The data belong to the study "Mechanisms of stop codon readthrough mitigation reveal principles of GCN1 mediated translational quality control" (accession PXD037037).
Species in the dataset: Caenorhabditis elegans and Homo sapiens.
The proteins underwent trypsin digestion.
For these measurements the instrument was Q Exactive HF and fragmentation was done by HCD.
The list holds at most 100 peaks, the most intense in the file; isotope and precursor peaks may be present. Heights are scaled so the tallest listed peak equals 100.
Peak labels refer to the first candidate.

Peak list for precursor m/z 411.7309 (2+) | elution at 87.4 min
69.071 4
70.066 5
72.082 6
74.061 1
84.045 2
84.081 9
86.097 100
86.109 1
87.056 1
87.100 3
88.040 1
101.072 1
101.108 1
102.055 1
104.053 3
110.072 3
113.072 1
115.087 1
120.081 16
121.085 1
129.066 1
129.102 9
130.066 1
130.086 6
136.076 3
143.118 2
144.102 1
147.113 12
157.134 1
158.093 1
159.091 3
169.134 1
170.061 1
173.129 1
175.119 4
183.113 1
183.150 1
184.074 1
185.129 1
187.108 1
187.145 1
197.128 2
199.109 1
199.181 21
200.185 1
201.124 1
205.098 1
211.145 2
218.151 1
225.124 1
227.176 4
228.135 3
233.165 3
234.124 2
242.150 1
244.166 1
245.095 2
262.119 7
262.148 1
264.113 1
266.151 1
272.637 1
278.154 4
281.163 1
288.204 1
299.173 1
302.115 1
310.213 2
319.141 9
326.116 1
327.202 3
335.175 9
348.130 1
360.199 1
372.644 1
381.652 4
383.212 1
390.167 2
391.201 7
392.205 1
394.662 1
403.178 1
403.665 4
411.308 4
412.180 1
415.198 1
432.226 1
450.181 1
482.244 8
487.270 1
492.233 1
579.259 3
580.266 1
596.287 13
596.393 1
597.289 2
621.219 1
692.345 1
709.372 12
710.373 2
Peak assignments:
* 84.081 = Imm-K-NH3
* 86.097 = Imm-L/I
* 87.056 = Imm-N
* 87.100 = Imm-L/I M+1
* 101.108 = Imm-K
* 104.053 = Imm-M
* 120.081 = Imm-F
* 121.085 = Imm-F M+1
* 129.102 = y_1-H2O
* 130.086 = y_1-NH3
* 147.113 = y_1
* 199.181 = a_2
* 200.185 = a_2 M+1
* 205.098 = FG internal
* 227.176 = b_2
* 228.135 = LN internal
* 234.124 = NF-CO internal
* 262.119 = NF internal
* 278.154 = y_2
* 319.141 = NFG internal
* 335.175 = y_3
* 432.226 = LNFG internal
* 450.181 = NFGM internal
* 482.244 = y_4
* 579.259 = y_5-NH3
* 580.266 = y_5-NH3 M+1
* 596.287 = y_5
* 597.289 = y_5 M+1
* 692.345 = y_6-NH3
* 709.372 = y_6
* 710.373 = y_6 M+1
Assignment: ILNFGMK
ID confidence: 0.99
Lower-ranked matches: nothing close
Mods: none
Formula: C38H63N9O9S
Calculated mass: 821.4469 Da
Backbone bonds with an ion: 6 of 6
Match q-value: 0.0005
Species: Caenorhabditis elegans
Neutral mass: 821.447 Da
Residues whose order the peaks leave open: none